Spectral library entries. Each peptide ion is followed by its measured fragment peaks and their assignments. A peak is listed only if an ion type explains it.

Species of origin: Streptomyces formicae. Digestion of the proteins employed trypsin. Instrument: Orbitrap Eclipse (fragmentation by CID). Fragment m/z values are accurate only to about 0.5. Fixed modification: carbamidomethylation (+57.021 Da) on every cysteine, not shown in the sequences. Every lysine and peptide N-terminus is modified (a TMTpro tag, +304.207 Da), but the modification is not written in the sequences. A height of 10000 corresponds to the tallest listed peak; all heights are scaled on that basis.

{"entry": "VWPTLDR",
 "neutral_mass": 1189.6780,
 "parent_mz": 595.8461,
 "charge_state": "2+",
 "mzs": [175.0, 273.0, 376.3, 404.3, 504.3, 562.4, 584.3, 586.8, 590.2, 601.3, 787.4, 901.5, 1016.6],
 "intensities": [1451, 763, 1506, 7913, 708, 737, 946, 4356, 1628, 1791, 7328, 1844, 10000],
 "annotation": ["y1", "y2-NH3", "a1", "b1", "y4", "a2", "y5-NH3", "p-H2O++", "b2", "y5", "y6", "b5", "b6"]}
Probability correct: 0.99

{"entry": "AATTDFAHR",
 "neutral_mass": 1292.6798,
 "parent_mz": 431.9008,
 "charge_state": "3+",
 "mzs": [175.1, 265.6, 274.8, 312.2, 316.3, 323.2, 373.7, 383.2, 426.0, 447.3, 530.3, 531.3, 548.4, 560.2, 645.3, 646.3, 649.4, 746.4, 764.4],
 "intensities": [2076, 4632, 1655, 3717, 3580, 4910, 6965, 7869, 10000, 5629, 9417, 2052, 6213, 3049, 6981, 1653, 1809, 2090, 5460],
 "annotation": ["y1", "y4++", "b3++", "y2", "b4-H2O++", "y5++", "y6++", "y3", "p-H2O+++", "b2", "y4", "y4 isotope", "b3", "b8++", "y5", "y5 isotope", "b4", "y6", "b5"]}
Probability correct: 0.99